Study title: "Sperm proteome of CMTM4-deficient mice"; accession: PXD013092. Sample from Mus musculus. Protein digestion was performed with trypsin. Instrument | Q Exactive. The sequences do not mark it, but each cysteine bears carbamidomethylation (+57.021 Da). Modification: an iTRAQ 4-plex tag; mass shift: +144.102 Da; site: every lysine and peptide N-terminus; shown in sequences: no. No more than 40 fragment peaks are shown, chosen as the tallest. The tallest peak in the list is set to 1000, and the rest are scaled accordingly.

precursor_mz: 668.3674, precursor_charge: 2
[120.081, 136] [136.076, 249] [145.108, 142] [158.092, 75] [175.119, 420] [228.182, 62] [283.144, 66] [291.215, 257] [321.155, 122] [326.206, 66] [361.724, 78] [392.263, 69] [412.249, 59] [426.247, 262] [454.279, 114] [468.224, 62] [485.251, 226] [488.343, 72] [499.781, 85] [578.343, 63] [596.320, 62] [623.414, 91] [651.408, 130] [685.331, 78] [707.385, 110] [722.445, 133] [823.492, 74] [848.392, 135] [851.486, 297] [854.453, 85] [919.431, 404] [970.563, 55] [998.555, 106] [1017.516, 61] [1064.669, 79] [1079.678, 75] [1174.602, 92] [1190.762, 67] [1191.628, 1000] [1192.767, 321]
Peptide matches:
#1 KAYAEFYR (confidence 0.99)
Modifications: only the fixed ones
Elemental formula: C58[13C]6H94N14[15N]2O15
Theoretical neutral mass: 1334.7227 Da
Intensity explained: 56%
Backbone bonds with an ion: 7 of 7
Source protein: Cytochrome c oxidase subunit 6C (Cox6c, Q9CPQ1)
Protein positions: 48-55
Protein's organism: Mus musculus
Precursor neutral mass: 1334.720 Da
Order not fixed by the main ion series: none
Peak annotations: {"175.12": "y1", "919.43": "y7", "851.49": "b5", "426.25": "b5²⁺", "136.08": "Y immonium", "485.25": "y3", "145.11": "tag ion", "120.08": "F immonium", "848.39": "y6", "722.45": "b4", "651.41": "b3", "321.16": "y2-NH3", "998.56": "b6", "623.41": "a3", "499.78": "b6²⁺", "685.33": "y5", "361.72": "b4²⁺", "158.09": "y1-NH3", "823.49": "a5", "488.34": "b2", "468.22": "y3-NH3", "970.56": "a6"}